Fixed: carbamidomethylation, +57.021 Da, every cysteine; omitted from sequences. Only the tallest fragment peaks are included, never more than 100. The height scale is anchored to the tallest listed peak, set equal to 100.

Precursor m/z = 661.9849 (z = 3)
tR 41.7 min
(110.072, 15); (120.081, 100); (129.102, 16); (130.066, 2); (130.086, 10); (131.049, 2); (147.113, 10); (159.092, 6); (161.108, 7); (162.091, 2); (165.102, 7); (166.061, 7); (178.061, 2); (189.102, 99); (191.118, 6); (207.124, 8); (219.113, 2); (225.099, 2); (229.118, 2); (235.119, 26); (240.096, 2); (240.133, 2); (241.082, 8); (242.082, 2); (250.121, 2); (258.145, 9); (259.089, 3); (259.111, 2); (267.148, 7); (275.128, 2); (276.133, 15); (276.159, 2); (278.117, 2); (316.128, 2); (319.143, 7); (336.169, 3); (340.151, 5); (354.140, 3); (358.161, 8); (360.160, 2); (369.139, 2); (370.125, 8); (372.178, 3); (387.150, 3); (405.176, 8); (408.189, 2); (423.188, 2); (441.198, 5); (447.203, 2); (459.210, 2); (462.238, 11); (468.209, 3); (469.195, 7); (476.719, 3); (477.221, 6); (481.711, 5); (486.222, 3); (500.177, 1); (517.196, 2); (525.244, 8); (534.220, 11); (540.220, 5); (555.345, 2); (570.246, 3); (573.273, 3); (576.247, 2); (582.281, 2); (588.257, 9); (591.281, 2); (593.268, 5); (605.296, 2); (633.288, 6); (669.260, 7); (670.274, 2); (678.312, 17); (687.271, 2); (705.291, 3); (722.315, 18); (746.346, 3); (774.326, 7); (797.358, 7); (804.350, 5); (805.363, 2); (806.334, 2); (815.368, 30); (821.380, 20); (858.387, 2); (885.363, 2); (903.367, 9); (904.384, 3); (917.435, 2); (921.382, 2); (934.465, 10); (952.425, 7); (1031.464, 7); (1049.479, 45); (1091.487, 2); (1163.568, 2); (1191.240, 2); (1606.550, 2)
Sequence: (ac)-FFQEEVIPHHSEWEK
P(correct): 0.90
Formula: C93H126N22O27; Share of listed intensity explained: 59%; Cleavages seen: 8 of 14; Protein: Long-chain specific acyl-CoA dehydrogenase, mitochondrial (ACADL, P28330); Protein positions: 67-81; Observed mass: 1982.933 Da; Stretches of unproven order: F1-I7
Identified fragments: 120.081: immonium F | 1049.479: y_8 | 815.368: y_6 | 235.119: internal-PH | 678.312: y_5 | 129.102: y_1-H2O | 276.133: internal-FQ | 110.072: immonium H | 462.238: y_3 | 534.220: internal-FQEE | 130.086: y_1-NH3 | 147.113: y_1 | 588.257: internal-PHHSE | 258.145: y_2-H2O | 207.124: internal-PH-CO | 405.176: internal-FQE | 358.161: internal-EEV | 525.244: y_8++ | 952.425: y_7 | 319.143: b_2-H2O | 797.358: y_6-H2O | 1031.464: y_8-H2O | 159.092: immonium W | 540.220: internal-HSEW | 804.350: b_6-H2O | 340.151: internal-EEV-H2O | 387.150: internal-QEE | 476.719: y_7++ | 705.291: b_5-H2O | 468.209: y_7-NH3++ | 354.140: internal-HSE | 372.178: internal-PHH | 486.222: internal-QEEV | 573.273: y_4-H2O | 229.118: internal-EV | 369.139: internal-QEE-H2O | 130.066: y_2-NH3++ | 225.099: internal-HS | 447.203: b_3-H2O | 591.281: y_4 | 275.128: internal-HH | 408.189: y_6++ | 917.435: b_7-H2O | 276.159: y_2 | 316.128: internal-EW | 162.091: a_1 | 576.247: b_4-H2O | 459.210: internal-PHHS

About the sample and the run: Source organism: Homo sapiens. The enzyme used for digestion was trypsin. The technique used to fragment the peptides was HCD.